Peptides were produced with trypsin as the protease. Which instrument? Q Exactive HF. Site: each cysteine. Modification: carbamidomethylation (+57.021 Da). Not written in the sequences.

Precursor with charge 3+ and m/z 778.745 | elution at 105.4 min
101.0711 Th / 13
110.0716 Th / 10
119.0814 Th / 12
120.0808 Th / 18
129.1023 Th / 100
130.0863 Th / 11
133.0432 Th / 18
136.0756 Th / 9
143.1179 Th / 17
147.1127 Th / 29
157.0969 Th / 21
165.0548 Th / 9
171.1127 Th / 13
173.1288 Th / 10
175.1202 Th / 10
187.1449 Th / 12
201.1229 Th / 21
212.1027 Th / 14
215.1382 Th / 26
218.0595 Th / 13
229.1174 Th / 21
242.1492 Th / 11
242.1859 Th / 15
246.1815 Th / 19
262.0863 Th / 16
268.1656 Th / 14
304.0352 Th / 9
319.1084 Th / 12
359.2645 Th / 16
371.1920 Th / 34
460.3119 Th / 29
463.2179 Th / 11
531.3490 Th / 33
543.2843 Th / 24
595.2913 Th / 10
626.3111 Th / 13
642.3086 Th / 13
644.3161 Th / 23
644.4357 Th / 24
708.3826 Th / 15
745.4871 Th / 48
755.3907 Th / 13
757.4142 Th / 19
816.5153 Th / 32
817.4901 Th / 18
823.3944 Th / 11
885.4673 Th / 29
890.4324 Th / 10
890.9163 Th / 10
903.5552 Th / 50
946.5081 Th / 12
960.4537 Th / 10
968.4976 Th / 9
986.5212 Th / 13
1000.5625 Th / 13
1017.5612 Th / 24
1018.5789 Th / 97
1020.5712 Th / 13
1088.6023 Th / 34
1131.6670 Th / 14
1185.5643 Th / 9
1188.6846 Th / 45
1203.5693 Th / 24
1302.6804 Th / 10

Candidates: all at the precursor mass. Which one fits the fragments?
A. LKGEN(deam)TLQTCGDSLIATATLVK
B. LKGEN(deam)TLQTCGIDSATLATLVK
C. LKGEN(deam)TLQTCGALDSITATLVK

Chosen: B (LKGEN(deam)TLQTCGIDSATLATLVK). The b and y ions that match come to 15 for A, 19 for B and 15 for C.

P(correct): 0.95
Annotated peaks:
101.0711 Imm-Q
129.1023 y1-H2O
130.0863 y1-NH3
133.0432 Imm-C(cam)
143.1179 internal-GI-CO
147.1127 y1
171.1127 internal-GI
187.1449 internal-TL-CO
201.1229 internal-ID-CO
215.1382 internal-TL
218.0595 internal-CG
229.1174 internal-ID
242.1492 internal-LQ
242.1859 b2
246.1815 y2
262.0863 internal-TC
319.1084 internal-TCG
359.2645 y3
460.3119 y4
531.3490 y5
543.2843 b5
626.3111 b6-H2O
644.3161 b6
644.4357 y6
745.4871 y7
757.4142 b7
816.5153 y8
885.4673 b8
903.5552 y9
968.4976 b9-H2O
986.5212 b9
1000.5625 y10-H2O
1018.5789 y10
1131.6670 y11
1185.5643 b11-H2O
1188.6846 y12
1203.5693 b11